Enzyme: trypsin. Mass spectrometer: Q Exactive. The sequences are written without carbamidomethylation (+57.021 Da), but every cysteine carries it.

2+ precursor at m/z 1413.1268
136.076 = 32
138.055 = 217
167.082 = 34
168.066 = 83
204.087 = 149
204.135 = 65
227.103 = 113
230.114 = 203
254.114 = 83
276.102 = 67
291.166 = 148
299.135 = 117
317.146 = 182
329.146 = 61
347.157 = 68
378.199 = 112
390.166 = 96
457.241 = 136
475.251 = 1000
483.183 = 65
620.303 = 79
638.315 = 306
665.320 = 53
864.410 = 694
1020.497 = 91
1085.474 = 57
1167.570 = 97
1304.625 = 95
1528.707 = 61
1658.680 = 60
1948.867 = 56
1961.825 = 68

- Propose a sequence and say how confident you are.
  TQSMGLGSDGFTDSHHFGVPEYPSSGK (confidence 99%)

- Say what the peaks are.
  204.14 y2; 291.17 y3; 378.20 y4; 475.25 y5; 638.32 y6; 864.41 y8; 1020.50 y10; 1167.57 y11; 1304.63 y12; 1528.71 y14; 1948.87 y18; 230.11 b2; 317.15 b3; 1658.68 b16; 457.24 y5-H2O; 620.30 y6-H2O; 299.14 b3-H2O; 1085.47 b21-H2O^2; 227.10 int(PE); 276.10 int(SMG); 329.15 int(PSSG); 390.17 int(PEY); 136.08 imm Y

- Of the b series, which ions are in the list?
  b2, b3 and b16.

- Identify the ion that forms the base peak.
  The ion y5 gives the peak at m/z 475.251; it corresponds to the last 5 residues (PSSGK), charge 1+.